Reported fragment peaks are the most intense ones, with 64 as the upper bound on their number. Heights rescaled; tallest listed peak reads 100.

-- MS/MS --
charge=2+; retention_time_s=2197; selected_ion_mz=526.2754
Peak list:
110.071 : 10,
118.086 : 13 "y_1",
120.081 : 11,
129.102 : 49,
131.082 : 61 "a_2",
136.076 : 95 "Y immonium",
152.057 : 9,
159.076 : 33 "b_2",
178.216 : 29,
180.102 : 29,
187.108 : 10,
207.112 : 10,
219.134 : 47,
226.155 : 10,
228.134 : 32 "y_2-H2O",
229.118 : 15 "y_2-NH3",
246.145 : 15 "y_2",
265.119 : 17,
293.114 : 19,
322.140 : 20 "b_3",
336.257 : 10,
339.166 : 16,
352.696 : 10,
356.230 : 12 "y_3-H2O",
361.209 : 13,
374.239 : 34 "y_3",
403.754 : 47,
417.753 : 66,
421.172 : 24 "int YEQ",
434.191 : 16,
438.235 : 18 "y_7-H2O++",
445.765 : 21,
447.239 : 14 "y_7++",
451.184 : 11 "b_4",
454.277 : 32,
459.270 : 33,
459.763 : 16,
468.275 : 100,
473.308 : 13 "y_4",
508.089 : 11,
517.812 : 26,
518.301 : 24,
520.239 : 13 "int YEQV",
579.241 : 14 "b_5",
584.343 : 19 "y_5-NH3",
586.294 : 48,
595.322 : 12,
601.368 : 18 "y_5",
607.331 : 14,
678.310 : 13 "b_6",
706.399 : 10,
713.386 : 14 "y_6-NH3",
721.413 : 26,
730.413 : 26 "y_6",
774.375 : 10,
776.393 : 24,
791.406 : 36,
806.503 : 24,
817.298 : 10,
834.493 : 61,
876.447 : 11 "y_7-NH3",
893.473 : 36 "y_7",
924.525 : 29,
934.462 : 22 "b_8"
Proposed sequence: SAYEQVKQV, probability 0.99
Monoisotopic mass: 1050.5346 Da | Precursor error: +1.6 ppm | Explained intensity: 37% | Bond coverage: 7 of 8 | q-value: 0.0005 | Protein: Serologically defined colon cancer antigen 8 (SDCCAG8, Q86SQ7) | Precursor neutral mass: 1050.536 Da | Stretches of unproven order: S1-A2

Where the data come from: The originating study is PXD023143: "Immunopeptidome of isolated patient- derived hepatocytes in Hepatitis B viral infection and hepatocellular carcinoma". This sample is of Homo sapiens origin. Recorded for this sample: extract: HLA-I bound peptides (immunoprecipitation). Protease: none. For these measurements the instrument was Orbitrap Fusion Lumos and fragmentation was done by HCD.